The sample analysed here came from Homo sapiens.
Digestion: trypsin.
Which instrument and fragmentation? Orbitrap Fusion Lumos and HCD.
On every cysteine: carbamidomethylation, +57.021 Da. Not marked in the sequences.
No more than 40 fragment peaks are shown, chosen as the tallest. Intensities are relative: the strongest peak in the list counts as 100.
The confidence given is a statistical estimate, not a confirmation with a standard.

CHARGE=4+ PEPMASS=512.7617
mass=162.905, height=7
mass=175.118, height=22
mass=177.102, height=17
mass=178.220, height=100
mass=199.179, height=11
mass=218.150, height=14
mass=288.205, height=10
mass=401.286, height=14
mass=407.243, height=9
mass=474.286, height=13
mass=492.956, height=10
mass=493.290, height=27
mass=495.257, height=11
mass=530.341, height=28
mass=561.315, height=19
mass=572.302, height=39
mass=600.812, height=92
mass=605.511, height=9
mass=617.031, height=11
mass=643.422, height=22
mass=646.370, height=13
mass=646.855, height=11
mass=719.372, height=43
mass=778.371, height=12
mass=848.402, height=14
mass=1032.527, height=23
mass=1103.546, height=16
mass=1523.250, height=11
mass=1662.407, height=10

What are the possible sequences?
KGTVEGFEPADNK[GG]CLLR
Match probability: 0.99
Other contenders: none

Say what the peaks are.
y(1) (175.118), y(2) (288.205), y(3) (401.286), y(4) (561.315), b(6) (572.302), y(9)(2+) (600.812), b(7) (719.372), b(8) (848.402), y(7) (1032.527), y(8) (1103.546)

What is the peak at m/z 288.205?
m/z 288.205 represents y(2), namely the last 2 residues (LR), charge 1+.

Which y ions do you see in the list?
y1, y2, y3, y4, y7, y8 and y9.

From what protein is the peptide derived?
Signal recognition particle 14 kDa protein (SRP14, P37108), residues 43 to 59.